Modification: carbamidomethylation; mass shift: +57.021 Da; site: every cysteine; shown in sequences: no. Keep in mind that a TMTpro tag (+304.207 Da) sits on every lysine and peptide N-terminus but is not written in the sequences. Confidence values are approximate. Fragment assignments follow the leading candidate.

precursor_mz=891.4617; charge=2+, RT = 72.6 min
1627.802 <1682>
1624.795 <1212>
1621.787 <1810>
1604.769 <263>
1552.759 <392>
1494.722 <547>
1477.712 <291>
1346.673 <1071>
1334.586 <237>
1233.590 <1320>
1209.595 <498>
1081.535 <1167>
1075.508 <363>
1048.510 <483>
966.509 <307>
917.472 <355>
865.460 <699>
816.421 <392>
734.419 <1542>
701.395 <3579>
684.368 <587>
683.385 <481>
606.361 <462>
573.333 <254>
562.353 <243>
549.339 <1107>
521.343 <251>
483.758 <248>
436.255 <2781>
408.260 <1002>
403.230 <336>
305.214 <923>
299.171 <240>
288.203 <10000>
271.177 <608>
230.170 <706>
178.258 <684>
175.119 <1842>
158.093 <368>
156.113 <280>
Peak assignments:
288.203  y2
701.395  y6
436.255  b1
175.119  y1
734.419  b4
1233.590  y11
1081.535  b7
549.339  b2
1346.673  y12
408.260  a1
305.214  whole tag
865.460  b5
271.177  y2-17
684.368  y6-17
1494.722  b11
1209.595  b8
1048.510  y9
683.385  y6-18
606.361  b3
816.421  y7
158.093  y1-17
917.472  y8
403.230  y3
966.509  b6
1477.712  b11-17
573.333  y5
521.343  a2
299.171  internal-LGQ
Proposed peptides:
  MLGQMTDQVADLR - very high, 99%
Modified residues: only the fixed ones | Formula: C68[13C]7H129N19[15N]2O24S2 | Theoretical neutral mass: 1780.9136 Da | Precursor error: -2.7 ppm | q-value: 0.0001 | Protein match: Vinculin (Vcl, Q64727) | Stretches of unproven order: V9-A10

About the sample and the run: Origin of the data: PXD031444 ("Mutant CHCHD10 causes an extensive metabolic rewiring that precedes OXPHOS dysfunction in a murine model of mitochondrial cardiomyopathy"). Sampled organism(s): Mus musculus. Sample details: material: heart. Digestion of the proteins employed trypsin. The measurements used Orbitrap Fusion Lumos as the mass spectrometer and HCD for fragmentation.